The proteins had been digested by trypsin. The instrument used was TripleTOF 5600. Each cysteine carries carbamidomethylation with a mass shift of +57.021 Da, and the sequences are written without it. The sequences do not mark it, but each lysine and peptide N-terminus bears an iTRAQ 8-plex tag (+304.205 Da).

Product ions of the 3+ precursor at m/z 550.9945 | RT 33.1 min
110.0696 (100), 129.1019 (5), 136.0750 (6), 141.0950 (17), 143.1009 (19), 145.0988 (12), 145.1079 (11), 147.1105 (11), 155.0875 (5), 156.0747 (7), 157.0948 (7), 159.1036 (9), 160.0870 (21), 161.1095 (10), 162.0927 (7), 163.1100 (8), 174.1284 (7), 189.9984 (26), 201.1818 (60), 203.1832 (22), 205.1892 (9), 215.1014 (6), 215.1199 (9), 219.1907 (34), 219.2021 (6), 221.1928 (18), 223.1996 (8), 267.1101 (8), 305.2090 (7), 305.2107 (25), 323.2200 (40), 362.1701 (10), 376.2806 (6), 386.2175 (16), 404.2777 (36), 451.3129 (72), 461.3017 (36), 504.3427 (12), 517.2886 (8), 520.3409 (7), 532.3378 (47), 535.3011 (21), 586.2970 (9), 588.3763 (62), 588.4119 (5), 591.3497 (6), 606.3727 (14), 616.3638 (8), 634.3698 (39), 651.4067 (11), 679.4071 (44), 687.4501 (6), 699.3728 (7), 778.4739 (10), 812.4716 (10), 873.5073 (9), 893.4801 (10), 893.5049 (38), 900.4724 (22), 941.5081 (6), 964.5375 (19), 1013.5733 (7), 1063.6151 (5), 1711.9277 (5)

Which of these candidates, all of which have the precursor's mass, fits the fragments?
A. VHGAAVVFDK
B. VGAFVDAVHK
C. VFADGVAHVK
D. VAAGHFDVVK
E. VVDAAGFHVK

Pick B, VGAFVDAVHK. Counting the matched b and y ions gives 3 for A, 12 for B, 5 for C, 2 for D and 4 for E.

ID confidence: 0.99
Labelled peaks: {"110.0696": "Imm-H", "451.3129": "y1", "588.3763": "y2", "532.3378": "b3", "679.4071": "b4", "893.5049": "b6", "404.2777": "b1", "461.3017": "b2", "305.2107": "cleaved tag", "964.5375": "b7", "504.3427": "a3", "362.1701": "int(FVD)", "778.4739": "b5", "873.5073": "y5", "215.1014": "int(VD)", "687.4501": "y3", "1063.6151": "b8"}